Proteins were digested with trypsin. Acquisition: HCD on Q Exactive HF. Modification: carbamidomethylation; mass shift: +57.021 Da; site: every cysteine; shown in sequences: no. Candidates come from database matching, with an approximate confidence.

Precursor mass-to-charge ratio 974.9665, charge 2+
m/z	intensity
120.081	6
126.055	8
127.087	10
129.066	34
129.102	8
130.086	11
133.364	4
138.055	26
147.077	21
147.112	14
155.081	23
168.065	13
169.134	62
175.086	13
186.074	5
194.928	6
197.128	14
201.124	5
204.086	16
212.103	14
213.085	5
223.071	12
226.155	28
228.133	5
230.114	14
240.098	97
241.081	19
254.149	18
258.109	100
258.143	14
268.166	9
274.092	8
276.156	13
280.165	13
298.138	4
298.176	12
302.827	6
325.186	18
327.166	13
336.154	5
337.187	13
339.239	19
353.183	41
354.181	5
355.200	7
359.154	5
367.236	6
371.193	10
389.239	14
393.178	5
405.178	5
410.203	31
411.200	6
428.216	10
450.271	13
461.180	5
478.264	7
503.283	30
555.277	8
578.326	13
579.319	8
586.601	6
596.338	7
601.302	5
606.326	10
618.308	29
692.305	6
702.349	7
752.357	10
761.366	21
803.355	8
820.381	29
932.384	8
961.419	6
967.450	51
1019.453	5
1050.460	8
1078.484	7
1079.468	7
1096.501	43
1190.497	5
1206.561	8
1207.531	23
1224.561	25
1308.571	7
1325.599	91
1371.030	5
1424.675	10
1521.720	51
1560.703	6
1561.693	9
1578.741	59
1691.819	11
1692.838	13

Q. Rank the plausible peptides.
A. EQLGPVTQEFW[Oxidation]DNLEK (fairly confident)

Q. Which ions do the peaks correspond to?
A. 120.081 is Imm-F, 127.087 is int. GP-CO, 129.102 is y1-H2O, 130.086 is y1-NH3, 147.112 is y1, 155.081 is int. GP, 169.134 is int. PV-CO, 197.128 is int. PV, 201.124 is int. VT, 228.133 is int. NL, 230.114 is a2, 240.098 is b2-H2O, 241.081 is b2-NH3, 254.149 is int. GPV, 258.109 is b2, 258.143 is y2-H2O, 268.166 is int. LGP, 276.156 is y2, 280.165 is int. PVT-H2O, 298.176 is int. PVT, 353.183 is b3-H2O, 355.200 is int. GPVT, 359.154 is int. TQE, 367.236 is int. LGPV, 371.193 is b3, 389.239 is y3, 405.178 is int. QEF, 410.203 is b4-H2O, 428.216 is b4, 503.283 is y4, 555.277 is int. PVTQE, 606.326 is b6-H2O, 618.308 is y5, 702.349 is int. PVTQEF, 752.357 is y12-H2O++, 761.366 is y12++, 803.355 is y6-NH3, 820.381 is y6, 967.450 is y7, 1078.484 is y8-H2O, 1079.468 is y8-NH3, 1096.501 is y8, 1207.531 is y9-NH3, 1224.561 is y9, 1308.571 is y10-NH3, 1325.599 is y10, 1424.675 is y11, 1521.720 is y12, 1560.703 is b13, 1561.693 is b13 iso1, 1578.741 is y13, 1691.819 is y14